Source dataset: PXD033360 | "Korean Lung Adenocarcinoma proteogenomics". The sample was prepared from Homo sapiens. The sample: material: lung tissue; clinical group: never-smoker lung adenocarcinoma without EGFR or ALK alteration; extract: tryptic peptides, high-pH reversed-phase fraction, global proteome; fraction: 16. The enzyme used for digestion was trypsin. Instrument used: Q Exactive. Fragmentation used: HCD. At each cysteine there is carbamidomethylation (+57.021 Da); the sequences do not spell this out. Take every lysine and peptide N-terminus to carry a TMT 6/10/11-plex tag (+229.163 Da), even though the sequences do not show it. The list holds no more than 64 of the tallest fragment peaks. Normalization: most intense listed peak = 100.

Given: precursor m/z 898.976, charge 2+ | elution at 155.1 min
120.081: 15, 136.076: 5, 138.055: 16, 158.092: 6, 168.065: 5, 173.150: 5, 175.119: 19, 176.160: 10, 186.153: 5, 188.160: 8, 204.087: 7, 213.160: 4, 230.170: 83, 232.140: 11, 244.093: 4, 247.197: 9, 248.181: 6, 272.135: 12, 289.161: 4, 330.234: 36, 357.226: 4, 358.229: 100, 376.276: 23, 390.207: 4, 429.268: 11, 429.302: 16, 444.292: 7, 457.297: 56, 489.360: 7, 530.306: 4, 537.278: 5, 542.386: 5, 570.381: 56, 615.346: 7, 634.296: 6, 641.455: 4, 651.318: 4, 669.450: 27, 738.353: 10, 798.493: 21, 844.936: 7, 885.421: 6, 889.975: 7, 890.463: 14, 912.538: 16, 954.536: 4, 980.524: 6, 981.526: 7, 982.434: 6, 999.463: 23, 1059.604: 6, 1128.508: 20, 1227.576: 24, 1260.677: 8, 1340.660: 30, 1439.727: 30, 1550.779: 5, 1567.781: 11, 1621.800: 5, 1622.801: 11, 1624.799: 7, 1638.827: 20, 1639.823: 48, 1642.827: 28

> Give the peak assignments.
y1 at 175.119, y2 at 289.161, y3 at 390.207, y4 at 537.278, y5 at 651.318, y6 at 738.353, y7 at 885.421, y8 at 999.463, y9 at 1128.508, y10 at 1227.576, y11 at 1340.660, y12 at 1439.727, b1 at 358.229, b2 at 457.297, b3 at 570.381, b4 at 669.450, b5 at 798.493, b6 at 912.538, b7 at 1059.604, b9 at 1260.677, y1-NH3 at 158.092, y2-NH3 at 272.135, y5-NH3 at 634.296, y8-NH3 at 982.434, a1 at 330.234, a2 at 429.302, a3 at 542.386, a4 at 641.455, parent-H2O++ at 889.975, parent-NH3++ at 890.463, internal VL at 213.160, internal EN at 244.093, imm(F) at 120.081, cleaved tag at 230.170

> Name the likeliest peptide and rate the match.
QVLVENFSNFTNR
How sure: 0.99
Could also be: none found

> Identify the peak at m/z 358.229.
The ion at m/z 358.229 is b1, corresponding to the first residue (Q), charge 1+.